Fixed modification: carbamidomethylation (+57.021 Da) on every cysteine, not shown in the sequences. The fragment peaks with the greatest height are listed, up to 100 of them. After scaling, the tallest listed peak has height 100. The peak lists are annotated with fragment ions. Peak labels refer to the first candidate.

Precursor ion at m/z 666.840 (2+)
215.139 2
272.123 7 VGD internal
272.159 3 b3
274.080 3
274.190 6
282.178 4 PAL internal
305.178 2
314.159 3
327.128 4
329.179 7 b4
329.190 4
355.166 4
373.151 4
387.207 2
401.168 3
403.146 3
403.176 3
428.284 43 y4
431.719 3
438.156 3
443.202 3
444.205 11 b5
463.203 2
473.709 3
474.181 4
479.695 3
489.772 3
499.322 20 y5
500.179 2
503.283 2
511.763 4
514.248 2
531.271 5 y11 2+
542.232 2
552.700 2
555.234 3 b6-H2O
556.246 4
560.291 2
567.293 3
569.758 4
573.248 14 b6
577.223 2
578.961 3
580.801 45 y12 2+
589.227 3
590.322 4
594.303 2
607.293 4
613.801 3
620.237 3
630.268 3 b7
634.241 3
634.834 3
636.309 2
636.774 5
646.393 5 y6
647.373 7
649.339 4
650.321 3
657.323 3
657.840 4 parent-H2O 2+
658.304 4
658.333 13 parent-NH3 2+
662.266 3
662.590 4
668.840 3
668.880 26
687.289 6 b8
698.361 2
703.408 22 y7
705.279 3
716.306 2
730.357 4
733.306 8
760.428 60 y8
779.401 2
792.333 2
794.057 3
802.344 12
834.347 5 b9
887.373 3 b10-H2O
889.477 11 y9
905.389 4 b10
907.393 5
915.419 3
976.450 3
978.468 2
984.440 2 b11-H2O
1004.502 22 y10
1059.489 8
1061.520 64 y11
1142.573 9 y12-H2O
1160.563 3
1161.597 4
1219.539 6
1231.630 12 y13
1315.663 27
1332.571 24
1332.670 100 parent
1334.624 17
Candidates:
  TAVGDEGGFAPALK, probability 99%
Chemical formula: C59H93N15O20
Calculated monoisotopic mass: 1331.6721 Da
Bond coverage: 10 of 13
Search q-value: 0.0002
Protein: Enolase (eno, A0AAX0WI26)
Specificity: one end was not made by the enzyme

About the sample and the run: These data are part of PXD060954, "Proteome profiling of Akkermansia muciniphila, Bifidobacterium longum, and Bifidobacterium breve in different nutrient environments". Sample species: Akkermansia muciniphila ATCC BAA-835. Sample conditions: strain: ATCC BAA-835; treatment: monoculture; medium: BHI base medium; material: cell pellet; time: 24 h. The digesting enzyme was trypsin. Instrument | timsTOF Pro.